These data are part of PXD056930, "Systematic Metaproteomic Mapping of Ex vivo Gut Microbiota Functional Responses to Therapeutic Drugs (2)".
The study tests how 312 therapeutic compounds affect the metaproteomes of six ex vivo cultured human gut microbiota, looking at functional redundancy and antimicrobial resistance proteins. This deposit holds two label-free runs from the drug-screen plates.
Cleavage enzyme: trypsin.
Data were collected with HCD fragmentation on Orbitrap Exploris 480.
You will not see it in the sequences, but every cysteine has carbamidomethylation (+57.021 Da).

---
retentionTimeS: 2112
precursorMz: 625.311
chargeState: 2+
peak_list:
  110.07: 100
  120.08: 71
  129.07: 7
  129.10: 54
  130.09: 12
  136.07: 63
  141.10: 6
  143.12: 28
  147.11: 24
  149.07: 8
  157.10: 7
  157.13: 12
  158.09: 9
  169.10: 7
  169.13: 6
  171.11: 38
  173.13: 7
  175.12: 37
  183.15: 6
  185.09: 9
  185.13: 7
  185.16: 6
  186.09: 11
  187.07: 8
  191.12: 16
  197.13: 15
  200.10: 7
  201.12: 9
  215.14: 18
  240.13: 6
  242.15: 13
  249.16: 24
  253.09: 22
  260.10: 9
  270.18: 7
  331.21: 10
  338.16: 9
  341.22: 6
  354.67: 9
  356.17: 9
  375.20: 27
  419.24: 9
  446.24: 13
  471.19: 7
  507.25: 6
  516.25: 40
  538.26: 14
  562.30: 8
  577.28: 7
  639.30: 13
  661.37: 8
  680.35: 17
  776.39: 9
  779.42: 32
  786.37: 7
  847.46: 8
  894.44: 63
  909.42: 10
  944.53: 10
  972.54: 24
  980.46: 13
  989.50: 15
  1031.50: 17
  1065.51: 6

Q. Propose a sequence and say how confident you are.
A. AFHDVNFMLR (confidence 0.99)

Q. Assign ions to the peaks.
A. imm. H at 110.07 | imm. F at 120.08 | y1-NH3 at 158.09 | y1 at 175.12 | a2 at 191.12 | int. HD at 253.09 | b3-H2O at 338.16 | b3 at 356.17 | y3 at 419.24 | b4 at 471.19 | y8-H2O++ at 507.25 | y8++ at 516.25 | b9++ at 538.26 | y5 at 680.35 | y6 at 779.42 | y7 at 894.44 | y8 at 1031.50

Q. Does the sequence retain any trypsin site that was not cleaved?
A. None were missed.